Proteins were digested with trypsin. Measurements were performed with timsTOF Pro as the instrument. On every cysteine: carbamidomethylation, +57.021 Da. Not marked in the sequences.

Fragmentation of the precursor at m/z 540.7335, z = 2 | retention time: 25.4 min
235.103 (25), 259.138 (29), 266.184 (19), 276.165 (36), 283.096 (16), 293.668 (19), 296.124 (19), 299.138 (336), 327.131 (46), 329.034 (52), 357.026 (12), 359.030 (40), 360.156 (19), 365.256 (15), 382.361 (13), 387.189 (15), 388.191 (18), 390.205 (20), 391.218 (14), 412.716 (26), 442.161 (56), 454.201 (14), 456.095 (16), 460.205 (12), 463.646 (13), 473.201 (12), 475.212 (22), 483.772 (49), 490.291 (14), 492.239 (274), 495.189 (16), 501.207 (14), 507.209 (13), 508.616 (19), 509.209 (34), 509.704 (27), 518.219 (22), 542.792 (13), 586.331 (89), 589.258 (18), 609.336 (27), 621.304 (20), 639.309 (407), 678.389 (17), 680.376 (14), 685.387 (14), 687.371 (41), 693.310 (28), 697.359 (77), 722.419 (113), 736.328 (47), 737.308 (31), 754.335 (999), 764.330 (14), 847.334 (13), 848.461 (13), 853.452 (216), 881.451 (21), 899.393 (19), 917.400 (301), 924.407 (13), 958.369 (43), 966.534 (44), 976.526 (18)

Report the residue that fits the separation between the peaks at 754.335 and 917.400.
The gap equals 163.065 and corresponds to tyrosine (Y), which has a residue mass of 163.063.

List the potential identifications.
YYDFSETR
Reliability: confident, 99%

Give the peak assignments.
276.165 is y2 | 492.239 is y4 | 639.309 is y5 | 754.335 is y6 | 917.400 is y7 | 327.131 is b2 | 442.161 is b3 | 259.138 is y2-NH3 | 475.212 is y4-NH3 | 621.304 is y5-H2O | 736.328 is y6-H2O | 737.308 is y6-NH3 | 899.393 is y7-H2O | 299.138 is a2

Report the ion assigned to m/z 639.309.
At m/z 639.309 the ion is y5, which denotes the last 5 residues (FSETR), charge 1+.

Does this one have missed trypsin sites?
Zero.